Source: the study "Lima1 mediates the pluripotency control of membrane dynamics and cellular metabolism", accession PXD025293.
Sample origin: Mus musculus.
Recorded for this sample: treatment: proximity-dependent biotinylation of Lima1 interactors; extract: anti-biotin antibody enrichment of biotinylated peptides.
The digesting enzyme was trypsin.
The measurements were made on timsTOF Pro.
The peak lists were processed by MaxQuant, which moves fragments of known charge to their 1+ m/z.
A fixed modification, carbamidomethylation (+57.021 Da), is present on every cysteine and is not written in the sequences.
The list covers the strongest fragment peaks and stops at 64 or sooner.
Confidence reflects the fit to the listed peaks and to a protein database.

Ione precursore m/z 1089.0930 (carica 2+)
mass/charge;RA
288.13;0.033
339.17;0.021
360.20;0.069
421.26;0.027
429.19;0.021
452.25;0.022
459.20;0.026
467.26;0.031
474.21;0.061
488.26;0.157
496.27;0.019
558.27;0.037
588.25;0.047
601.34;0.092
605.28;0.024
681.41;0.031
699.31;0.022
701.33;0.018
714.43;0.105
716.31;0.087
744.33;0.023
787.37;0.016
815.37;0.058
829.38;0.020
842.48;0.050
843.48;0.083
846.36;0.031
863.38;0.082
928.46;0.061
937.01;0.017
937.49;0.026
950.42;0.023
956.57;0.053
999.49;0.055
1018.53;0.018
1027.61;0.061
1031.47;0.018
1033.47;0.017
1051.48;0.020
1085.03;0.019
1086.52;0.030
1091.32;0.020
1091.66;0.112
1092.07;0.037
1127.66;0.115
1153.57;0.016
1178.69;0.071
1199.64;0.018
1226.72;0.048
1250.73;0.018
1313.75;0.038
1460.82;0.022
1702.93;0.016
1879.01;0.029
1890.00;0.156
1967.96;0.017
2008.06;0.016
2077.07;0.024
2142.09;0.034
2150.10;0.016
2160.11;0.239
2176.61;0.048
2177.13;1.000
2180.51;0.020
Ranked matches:
1) AVQCVQELASPSLLFIFVR: fairly confident, 90%
Molecular formula: C100H161N25O27S
Precursor error: +0.0 ppm
Backbone bonds with an ion: 9 of 18
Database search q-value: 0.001
From protein: Eukaryotic translation initiation factor 4 gamma 1 (Eif4g1, Q6NZJ6)
Protein positions: 1262-1280
Species: Mus musculus
Termini: one end was not made by the enzyme
Order taken from the database: A1-Q3, Q6-E7, P11-L14, F15-I16, F17-R19
Peaks accounted for:
y(3) 421.26
b(4) 459.20
b(5) 558.27
y(5) 681.41
b(7) 815.37
b(8) 928.46
b(9) 999.49
b(10) 1086.52
y(9) 1091.66
y(10) 1178.69
y(16) 1879.01